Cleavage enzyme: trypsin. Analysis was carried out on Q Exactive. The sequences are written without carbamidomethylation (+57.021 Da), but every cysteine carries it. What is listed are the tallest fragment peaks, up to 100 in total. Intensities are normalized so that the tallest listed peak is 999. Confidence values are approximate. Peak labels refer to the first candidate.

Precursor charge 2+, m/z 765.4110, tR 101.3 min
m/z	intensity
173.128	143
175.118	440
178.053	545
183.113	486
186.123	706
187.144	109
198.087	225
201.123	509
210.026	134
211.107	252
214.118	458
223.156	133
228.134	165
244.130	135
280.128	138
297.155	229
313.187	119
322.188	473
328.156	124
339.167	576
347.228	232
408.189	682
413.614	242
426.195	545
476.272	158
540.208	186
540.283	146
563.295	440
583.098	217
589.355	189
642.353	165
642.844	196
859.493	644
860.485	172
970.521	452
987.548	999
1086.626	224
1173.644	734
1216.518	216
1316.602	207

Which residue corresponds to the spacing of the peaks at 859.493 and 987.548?
The residue mass of glutamine (Q) is 128.059, which matches the gap of 128.055.

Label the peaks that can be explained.
y3 +LSK 347.228, y4 +E 476.272, y5 +L 589.355, y8 +AQA 859.493, y9 +Q 987.548, y10 +V 1086.626, y11 +S 1173.644, y9-NH3 970.521, y12-H2O++ 642.353, y12-NH3++ 642.844, b2-H2O 211.107, b3-H2O 339.167, b4-H2O 426.195, a2 201.123, internal-VQ 228.134, internal-QAL 313.187

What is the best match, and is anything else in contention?
EVQSVQAQALELSK (0.99)

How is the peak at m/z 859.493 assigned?
m/z 859.493 = y8; the last 8 residues (AQALELSK), charge 1+.

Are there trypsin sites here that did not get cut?
None.